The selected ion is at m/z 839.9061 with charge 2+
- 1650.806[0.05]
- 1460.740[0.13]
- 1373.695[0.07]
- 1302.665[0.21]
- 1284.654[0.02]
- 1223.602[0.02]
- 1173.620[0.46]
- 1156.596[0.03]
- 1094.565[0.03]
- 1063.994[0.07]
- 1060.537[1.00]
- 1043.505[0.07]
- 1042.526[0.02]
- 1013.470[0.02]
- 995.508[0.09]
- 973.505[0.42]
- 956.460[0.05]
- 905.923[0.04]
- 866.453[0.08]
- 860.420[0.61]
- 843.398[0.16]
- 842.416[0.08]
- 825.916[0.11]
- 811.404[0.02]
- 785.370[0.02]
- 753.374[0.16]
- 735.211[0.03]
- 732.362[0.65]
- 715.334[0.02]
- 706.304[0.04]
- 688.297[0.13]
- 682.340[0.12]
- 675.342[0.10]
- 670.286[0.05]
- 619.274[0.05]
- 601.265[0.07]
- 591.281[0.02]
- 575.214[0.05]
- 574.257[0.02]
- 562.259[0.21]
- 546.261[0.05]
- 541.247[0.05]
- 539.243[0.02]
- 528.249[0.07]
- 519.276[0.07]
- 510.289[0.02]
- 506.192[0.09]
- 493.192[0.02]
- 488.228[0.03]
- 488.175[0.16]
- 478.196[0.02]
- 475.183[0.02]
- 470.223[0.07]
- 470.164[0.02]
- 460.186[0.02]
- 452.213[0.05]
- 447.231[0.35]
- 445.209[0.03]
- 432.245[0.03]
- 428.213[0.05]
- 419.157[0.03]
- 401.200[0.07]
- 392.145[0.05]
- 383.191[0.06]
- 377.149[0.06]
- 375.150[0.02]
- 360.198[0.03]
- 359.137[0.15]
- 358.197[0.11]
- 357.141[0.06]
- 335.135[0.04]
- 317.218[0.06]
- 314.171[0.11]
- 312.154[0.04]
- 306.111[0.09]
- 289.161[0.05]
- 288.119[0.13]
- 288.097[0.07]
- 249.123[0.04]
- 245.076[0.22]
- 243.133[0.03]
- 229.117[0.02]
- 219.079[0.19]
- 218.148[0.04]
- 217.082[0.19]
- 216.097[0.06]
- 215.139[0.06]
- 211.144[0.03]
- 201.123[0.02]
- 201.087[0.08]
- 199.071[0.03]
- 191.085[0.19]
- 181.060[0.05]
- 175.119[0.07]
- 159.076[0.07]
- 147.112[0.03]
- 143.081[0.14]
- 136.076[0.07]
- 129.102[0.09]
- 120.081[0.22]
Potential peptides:
1. SMSAELSIQGLDSANR	99%
Mods: none
Share of listed intensity explained: 67%
Bonds covered: 14 of 15
Protein match: Myosin light chain kinase, smooth muscle (MYLK, Q15746)
Position in protein: 243-258
Taxon: Homo sapiens
Neutral mass: 1677.798 Da
Annotated peaks:
  159.08 int(SA)
  175.12 y1
  191.09 a2
  201.09 int(AE)
  201.12 int(LS)
  215.14 int(EL-CO)
  219.08 b2
  229.12 int(LD)
  243.13 int(EL)
  288.10 b3-H2O
  288.12 int(SAE)
  289.16 y2
  306.11 b3
  314.17 int(AEL)
  359.14 b4-H2O
  360.20 y3
  377.15 b4
  401.20 int(SAEL)
  419.16 int(MSAE)
  447.23 y4
  478.20 a5
  488.18 b5-H2O
  506.19 b5
  562.26 y5
  591.28 a6
  601.27 b6-H2O
  619.27 b6
  675.34 y6
  688.30 b7-H2O
  706.30 b7
  715.33 y7-NH3
  732.36 y7
  842.42 y8-H2O
  843.40 y8-NH3
  860.42 y8
  973.51 y9
  1042.53 y10-H2O
  1043.51 y10-NH3
  1060.54 y10
  1156.60 y11-NH3
  1173.62 y11
  1284.65 y12-H2O
  1302.67 y12
  1373.70 y13
  1460.74 y14

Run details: The specimen is from Homo sapiens. The sample: run type: fraction series; material: primary fibroblasts, quiescent; genotype: mixed 1:1: Atg5 knockout and wild type with vector; method: SILAC 13C6 Arg/Lys heavy (wild type) vs light (Atg5-/-), high-pH fractionation, Q Exactive; silac mix: heavy wild type plus vector, light Atg5-/-; fraction: fraction 3. Fragmented using HCD.